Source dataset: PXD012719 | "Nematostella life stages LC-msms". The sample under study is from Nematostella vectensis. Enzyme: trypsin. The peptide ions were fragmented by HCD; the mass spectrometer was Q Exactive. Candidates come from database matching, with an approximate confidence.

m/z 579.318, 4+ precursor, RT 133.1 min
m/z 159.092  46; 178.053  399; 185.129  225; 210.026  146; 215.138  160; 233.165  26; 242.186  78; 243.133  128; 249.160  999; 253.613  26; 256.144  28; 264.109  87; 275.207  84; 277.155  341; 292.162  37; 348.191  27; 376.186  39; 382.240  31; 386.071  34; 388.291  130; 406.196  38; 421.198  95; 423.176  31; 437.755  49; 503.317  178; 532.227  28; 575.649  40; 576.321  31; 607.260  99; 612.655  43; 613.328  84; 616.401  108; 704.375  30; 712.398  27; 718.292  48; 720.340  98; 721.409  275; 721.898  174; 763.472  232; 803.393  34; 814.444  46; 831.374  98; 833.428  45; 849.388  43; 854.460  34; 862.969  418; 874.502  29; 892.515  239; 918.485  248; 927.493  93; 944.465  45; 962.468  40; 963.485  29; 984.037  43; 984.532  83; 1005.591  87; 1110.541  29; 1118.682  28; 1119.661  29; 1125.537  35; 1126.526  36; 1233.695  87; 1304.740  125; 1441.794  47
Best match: AIYLEPWHADILEFLDLKK (confidence 0.99)
Formula: C112H168N24O29
Calculated monoisotopic mass: 2313.2409 Da
Share of listed intensity explained: 75%
Protein: Ribonucleoside-diphosphate reductase (NEMVEDRAFT_v1g158066, A7RFW8)
Organism: Nematostella vectensis
Specificity: one end was not made by the enzyme
Residues whose order the peaks leave open: A1-I2
Fragment assignments:
m/z 275.207: y2
m/z 388.291: y3
m/z 503.317: y4
m/z 616.401: y5
m/z 763.472: y6
m/z 382.240: y6++
m/z 892.515: y7
m/z 1005.591: y8
m/z 1118.682: y9
m/z 1233.695: y10
m/z 1304.740: y11
m/z 1441.794: y12
m/z 721.409: y12++
m/z 814.444: y13++
m/z 862.969: y14++
m/z 575.649: y14+++
m/z 927.493: y15++
m/z 984.037: y16++
m/z 185.129: b2
m/z 348.191: b3
m/z 874.502: y7-H2O
m/z 437.755: y7-H2O++
m/z 712.398: y12-H2O++
m/z 854.460: y14-NH3++
m/z 918.485: y15-H2O++
m/z 215.138: internal LE-CO
m/z 242.186: internal LK
m/z 243.133: internal LE
m/z 249.160: internal IY-CO
m/z 277.155: internal IY
m/z 376.186: internal FLD
m/z 406.196: internal YLE
m/z 421.198: internal PWH
m/z 607.260: internal PWHAD
m/z 720.340: internal PWHADI
m/z 159.092: imm W
m/z 984.532: y16++ isotope